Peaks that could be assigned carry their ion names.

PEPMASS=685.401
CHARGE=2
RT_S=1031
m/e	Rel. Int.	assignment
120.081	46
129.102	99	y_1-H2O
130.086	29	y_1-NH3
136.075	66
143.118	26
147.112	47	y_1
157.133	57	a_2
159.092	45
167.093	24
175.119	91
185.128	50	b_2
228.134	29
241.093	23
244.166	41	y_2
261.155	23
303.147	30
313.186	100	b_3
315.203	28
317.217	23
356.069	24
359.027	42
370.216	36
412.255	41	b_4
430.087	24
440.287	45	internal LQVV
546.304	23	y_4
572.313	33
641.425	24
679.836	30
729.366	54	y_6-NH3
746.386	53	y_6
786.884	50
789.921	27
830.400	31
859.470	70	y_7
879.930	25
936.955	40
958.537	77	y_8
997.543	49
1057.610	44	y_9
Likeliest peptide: ALQVVLAEC(+71.04)KPK
Assignment confidence: fair, 75%
Also possible: none close

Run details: The sample was obtained from Arabidopsis thaliana. Recorded for this sample: material: anthers; time: flower stage 12-15; extract: immunoprecipitate. Proteolytic enzyme: trypsin. Instrument: LTQ, HCD.